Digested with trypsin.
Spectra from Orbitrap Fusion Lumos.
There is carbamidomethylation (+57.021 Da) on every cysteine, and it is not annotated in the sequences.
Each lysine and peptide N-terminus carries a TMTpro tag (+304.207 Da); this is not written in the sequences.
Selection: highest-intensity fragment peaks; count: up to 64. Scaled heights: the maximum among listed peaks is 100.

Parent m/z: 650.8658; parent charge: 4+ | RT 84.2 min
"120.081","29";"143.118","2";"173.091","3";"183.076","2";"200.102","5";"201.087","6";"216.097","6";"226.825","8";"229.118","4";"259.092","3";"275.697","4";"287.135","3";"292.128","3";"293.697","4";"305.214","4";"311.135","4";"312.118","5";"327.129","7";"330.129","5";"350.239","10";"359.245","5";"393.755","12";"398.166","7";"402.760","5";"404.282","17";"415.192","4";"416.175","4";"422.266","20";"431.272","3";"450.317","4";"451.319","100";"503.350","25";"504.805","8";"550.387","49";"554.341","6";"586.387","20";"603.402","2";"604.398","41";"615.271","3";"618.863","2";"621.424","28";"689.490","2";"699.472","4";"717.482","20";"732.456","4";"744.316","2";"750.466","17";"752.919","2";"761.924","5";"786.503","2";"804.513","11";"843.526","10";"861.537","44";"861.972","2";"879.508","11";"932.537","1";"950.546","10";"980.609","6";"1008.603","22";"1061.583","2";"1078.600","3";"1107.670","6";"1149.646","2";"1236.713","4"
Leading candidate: VVTLSGFVESQAQAEEAVK
Conf.: 0.99
Modifications: only the fixed ones | Formula: C103[13C]14H192N24[15N]4O37 | Theoretical neutral mass: 2599.4354 Da | Matched intensity: 82% | Cleavages seen: 17 of 18 | Observed mass: 2599.434 Da | Residues the ladder does not order: S10-Q11
Fragment matches:
m/z 451.32: y1+
m/z 550.39: y2+
m/z 275.70: y2++
m/z 621.42: y3+
m/z 750.47: y4+
m/z 879.51: y5+
m/z 950.55: y6+
m/z 1078.60: y7+
m/z 1149.65: y8+
m/z 404.28: b1+
m/z 503.35: b2+
m/z 604.40: b3+
m/z 717.48: b4+
m/z 804.51: b5+
m/z 861.54: b6+
m/z 1008.60: b7+
m/z 1107.67: b8+
m/z 1236.71: b9+
m/z 732.46: y4-H2O+
m/z 932.54: y6-H2O+
m/z 1061.58: y7-NH3+
m/z 586.39: b3-H2O+
m/z 699.47: b4-H2O+
m/z 786.50: b5-H2O+
m/z 843.53: b6-H2O+
m/z 689.49: a4+
m/z 980.61: a7+
m/z 173.09: int(AE-CO)
m/z 183.08: int(AE-H2O)
m/z 200.10: int(QA)
m/z 201.09: int(AE)
m/z 216.10: int(SQ)
m/z 229.12: int(VE)
m/z 259.09: int(EE)
m/z 287.14: int(SQA)
m/z 292.13: int(SGF)
m/z 312.12: int(AEE-H2O)
m/z 330.13: int(AEE)
m/z 415.19: int(SQAQ)
m/z 416.18: int(ESQA)
m/z 120.08: F immonium
m/z 305.21: intact tag